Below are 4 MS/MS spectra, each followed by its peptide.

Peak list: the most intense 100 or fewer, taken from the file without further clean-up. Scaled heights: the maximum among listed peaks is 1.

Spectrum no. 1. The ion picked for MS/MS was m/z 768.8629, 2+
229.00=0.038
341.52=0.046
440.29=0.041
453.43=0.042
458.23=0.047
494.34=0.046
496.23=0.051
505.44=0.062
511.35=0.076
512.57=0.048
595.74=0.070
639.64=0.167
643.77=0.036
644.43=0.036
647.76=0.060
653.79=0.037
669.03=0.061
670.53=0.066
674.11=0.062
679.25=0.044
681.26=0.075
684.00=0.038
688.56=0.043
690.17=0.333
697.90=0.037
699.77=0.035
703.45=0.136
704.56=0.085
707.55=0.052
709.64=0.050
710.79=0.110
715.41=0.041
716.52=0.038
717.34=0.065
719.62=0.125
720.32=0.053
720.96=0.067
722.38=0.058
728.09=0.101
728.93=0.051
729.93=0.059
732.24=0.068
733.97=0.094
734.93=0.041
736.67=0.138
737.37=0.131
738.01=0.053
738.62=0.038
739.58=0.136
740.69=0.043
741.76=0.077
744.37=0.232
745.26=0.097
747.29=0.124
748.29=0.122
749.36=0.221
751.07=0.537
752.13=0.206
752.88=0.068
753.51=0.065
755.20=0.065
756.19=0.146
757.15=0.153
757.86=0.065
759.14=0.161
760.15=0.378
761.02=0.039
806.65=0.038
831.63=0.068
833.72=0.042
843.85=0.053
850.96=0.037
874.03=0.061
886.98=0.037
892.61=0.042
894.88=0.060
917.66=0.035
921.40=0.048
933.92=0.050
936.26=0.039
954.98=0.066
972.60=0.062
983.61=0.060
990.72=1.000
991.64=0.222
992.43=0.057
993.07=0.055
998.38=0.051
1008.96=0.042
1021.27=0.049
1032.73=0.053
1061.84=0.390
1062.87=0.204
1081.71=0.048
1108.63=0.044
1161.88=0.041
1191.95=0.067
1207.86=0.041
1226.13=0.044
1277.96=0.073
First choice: SATSEAPSWDETKK
Reliability: 0.99
Lower-ranked matches: nothing close
Modified residues: none
Annotated peaks:
mz,ion
458.23,b5-H2O
505.44,y4
639.64,y11(2+)
644.43,b7
690.17,y12(2+)
760.15,precursor-H2O(2+)
990.72,y8
991.64,y8+i
1061.84,y9
1062.87,y9+i

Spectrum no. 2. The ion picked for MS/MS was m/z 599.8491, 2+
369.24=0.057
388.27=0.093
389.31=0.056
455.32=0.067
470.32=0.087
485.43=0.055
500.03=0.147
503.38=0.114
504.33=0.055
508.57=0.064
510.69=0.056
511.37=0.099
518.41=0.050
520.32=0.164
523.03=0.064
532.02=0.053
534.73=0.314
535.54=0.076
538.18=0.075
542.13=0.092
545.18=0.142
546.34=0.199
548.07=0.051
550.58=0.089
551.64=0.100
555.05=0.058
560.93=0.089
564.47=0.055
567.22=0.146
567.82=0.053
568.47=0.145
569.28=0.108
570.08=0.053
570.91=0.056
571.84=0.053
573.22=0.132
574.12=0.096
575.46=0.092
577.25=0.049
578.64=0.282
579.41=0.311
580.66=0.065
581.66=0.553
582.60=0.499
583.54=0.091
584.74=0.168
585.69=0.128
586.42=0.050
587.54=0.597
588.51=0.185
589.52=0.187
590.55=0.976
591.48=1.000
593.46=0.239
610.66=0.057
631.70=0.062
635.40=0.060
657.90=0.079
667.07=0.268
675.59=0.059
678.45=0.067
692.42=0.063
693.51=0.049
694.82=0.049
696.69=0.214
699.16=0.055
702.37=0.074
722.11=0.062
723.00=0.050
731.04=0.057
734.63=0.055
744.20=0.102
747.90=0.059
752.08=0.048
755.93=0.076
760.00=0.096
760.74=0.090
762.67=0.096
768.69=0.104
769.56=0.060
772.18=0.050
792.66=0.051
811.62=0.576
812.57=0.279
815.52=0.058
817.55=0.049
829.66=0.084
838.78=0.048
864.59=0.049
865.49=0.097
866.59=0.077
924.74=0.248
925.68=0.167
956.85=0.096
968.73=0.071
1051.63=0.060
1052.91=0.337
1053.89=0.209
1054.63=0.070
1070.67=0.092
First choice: RVQALQDLQK
Reliability: 0.99
Lower-ranked matches: nothing close
Modified residues: none
Annotated peaks:
mz,ion
388.27,y3
455.32,b4
485.43,y4-H2O
503.38,y4
550.58,b5-H2O
568.47,b5
590.55,precursor-H2O(2+)
696.69,b6
811.62,b7
812.57,b7+i
924.74,b8
925.68,b8+i
1052.91,b9
1053.89,b9+i

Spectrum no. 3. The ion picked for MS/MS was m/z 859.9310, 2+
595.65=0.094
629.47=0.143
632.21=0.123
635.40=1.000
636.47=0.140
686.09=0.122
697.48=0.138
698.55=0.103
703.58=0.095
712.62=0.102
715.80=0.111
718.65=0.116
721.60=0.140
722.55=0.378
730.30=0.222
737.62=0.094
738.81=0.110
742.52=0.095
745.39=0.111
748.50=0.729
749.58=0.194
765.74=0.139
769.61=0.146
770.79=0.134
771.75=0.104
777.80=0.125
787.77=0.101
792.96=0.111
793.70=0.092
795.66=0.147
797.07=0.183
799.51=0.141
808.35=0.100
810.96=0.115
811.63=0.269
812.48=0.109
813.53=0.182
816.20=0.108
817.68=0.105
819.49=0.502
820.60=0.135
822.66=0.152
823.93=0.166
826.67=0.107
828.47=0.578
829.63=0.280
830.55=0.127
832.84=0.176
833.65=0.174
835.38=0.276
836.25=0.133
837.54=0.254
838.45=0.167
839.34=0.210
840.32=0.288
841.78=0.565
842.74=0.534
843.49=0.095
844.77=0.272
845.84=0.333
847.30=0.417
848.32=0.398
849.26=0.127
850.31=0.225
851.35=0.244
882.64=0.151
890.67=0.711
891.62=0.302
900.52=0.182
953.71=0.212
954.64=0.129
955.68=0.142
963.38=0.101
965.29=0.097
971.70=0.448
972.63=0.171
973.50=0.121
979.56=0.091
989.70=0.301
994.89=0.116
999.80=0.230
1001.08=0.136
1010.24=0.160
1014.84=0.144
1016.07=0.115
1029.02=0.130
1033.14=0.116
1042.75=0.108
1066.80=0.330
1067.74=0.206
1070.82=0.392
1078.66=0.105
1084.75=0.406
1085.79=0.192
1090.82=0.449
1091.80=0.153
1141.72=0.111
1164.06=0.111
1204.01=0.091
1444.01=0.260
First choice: ITDADITVAALPM(ox)DEK
Reliability: 0.99
Lower-ranked matches: nothing close
Modified residues: oxidation on M13
Annotated peaks:
mz,ion
629.47,b6
635.40,y5
636.47,y5+i
712.62,b7-H2O
748.50,y6
749.58,y6+i
811.63,b8-H2O
812.48,b8-H2O+i
819.49,y7
820.60,y7+i
851.35,precursor-H2O(2+)
882.64,b9-H2O
890.67,y8
891.62,y8+i
953.71,b10-H2O
954.64,b10-H2O+i
971.70,b10
989.70,y9
1066.80,b11-H2O
1067.74,b11-H2O+i
1084.75,b11
1085.79,b11+i
1090.82,y10
1091.80,y10+i

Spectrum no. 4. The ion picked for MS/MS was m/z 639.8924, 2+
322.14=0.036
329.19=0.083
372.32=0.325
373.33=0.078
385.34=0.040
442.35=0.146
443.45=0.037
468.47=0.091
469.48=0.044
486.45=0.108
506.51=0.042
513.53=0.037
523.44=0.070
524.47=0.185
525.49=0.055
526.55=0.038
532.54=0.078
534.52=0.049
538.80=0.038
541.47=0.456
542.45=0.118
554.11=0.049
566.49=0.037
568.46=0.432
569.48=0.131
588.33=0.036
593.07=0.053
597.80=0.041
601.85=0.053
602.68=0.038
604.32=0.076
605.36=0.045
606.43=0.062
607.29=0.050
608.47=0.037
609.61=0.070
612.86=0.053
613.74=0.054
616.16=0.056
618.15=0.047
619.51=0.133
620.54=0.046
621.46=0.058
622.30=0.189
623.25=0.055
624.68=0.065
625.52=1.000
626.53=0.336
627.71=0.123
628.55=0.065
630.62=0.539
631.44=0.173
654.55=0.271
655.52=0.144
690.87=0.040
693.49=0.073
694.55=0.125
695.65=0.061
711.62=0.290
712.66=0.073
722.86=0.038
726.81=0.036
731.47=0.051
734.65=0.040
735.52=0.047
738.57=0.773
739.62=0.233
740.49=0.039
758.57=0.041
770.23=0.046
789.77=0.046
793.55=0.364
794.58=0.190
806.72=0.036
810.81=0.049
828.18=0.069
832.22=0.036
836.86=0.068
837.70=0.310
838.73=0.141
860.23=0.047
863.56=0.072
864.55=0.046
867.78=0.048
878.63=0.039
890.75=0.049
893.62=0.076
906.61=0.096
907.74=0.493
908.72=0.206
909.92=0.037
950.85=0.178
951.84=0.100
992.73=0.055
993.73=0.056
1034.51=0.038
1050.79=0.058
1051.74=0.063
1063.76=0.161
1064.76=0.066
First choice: TNILVIGPVPGAK
Reliability: 0.99
Lower-ranked matches: nothing close
Modified residues: none
Annotated peaks:
mz,ion
329.19,b3
372.32,y4
373.33,y4+i
442.35,b4
443.45,b4+i
513.53,a5
523.44,b5-H2O
524.47,b5-NH3
525.49,b5-NH3+i
541.47,b5
542.45,b5+i
568.46,y6
569.48,y6+i
625.52,y7
626.53,y7+i
630.62,precursor-H2O(2+)
654.55,b6
655.52,b6+i
694.55,b7-NH3
695.65,b7-NH3+i
711.62,b7
712.66,b7+i
738.57,y8
739.62,y8+i
837.70,y9
838.73,y9+i
890.75,b9-NH3
907.74,b9
908.72,b9+i
950.85,y10
951.84,y10+i
1063.76,y11
1064.76,y11+i

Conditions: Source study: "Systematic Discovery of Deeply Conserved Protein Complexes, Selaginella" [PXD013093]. Sample source (organism): Selaginella moellendorffii. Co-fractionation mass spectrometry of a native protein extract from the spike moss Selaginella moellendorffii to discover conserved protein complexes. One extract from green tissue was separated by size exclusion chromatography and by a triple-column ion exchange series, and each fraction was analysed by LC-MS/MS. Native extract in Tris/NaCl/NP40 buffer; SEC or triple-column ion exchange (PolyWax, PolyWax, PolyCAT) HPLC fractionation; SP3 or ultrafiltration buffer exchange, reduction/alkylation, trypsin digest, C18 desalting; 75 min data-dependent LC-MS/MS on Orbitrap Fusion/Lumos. Digested with trypsin. MS instrument: Orbitrap Fusion Lumos. MS2 resolution: low (0.5 m/z tolerance).